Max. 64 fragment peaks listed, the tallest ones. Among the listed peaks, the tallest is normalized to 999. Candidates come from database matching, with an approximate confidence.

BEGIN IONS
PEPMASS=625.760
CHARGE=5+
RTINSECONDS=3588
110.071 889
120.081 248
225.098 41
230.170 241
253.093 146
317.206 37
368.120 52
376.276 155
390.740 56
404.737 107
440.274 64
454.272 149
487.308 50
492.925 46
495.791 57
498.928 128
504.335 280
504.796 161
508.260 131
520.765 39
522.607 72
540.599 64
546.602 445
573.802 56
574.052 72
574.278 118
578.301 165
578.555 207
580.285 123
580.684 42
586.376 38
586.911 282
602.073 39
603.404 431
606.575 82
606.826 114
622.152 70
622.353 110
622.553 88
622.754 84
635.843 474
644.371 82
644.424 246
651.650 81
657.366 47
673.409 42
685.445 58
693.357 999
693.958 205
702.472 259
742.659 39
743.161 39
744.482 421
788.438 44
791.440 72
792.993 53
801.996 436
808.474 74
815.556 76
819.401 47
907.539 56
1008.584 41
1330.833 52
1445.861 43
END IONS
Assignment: (+229.16)-RGFAFVTFDDHDTVDK(+229.16)IVVQK(+229.16) (near certain)
Molecular formula: C135[13C]12H229N32[15N]3O39
Share of listed intensity explained: 84%
Backbone bonds with an ion: 16 of 20
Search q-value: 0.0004
Observed mass: 3123.764 Da
Peak annotations: 376.276 y1, 504.335 y2, 603.404 y3, 702.472 y4, 815.556 y5, 586.911 y6 2+, 644.424 y7 2+, 693.958 y8 2+, 744.482 y9 2+, 801.996 y10 2+, 580.684 y11 3+, 657.366 y13 3+, 808.474 b5, 404.737 b5 2+, 907.539 b6, 454.272 b6 2+, 1008.584 b7, 504.796 b7 2+, 635.843 b9 2+, 693.357 b10 2+, 508.260 b11 3+, 819.401 b12 2+, 546.602 b12 3+, 580.285 b13 3+, 651.650 b15 3+, 487.308 y2-NH3, 586.376 y3-NH3, 685.445 y4-NH3, 792.993 y10-H2O 2+, 644.371 b4-NH3, 791.440 b5-NH3, 495.791 b7-H2O 2+, 622.152 prec-H2O 5+, 622.353 prec-NH3 5+, 225.098 internal DH-CO, 253.093 internal DH, 368.120 internal DDH, 673.409 internal TVDK(+229.16), 110.071 imm(H), 120.081 imm(F), 230.170 intact tag, 622.553 prec-NH3 5+ isotope, 622.754 prec-NH3 5+ 2nd isotope

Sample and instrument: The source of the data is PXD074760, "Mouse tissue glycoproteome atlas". Derived from Mus musculus. This study builds a tissue-resolved N-glycoproteome and proteome atlas of adult male and female C57BL/6N mice across 19 tissues to find sex-linked glycosylation differences. For each tissue, digests from five male and five female mice plus a pooled reference were TMT11plex-labelled, then analysed as HILIC-enriched glycopeptide and unenriched peptide fractions. Sample details: strain: C57BL/6N; material: small intestine; extract: glycopeptide enriched (ZIC-HILIC); sex: 5 male and 5 female mice plus pooled reference in one TMT set. Proteins were subjected to digestion with trypsin. How were the spectra acquired? On Orbitrap Exploris 240, using HCD.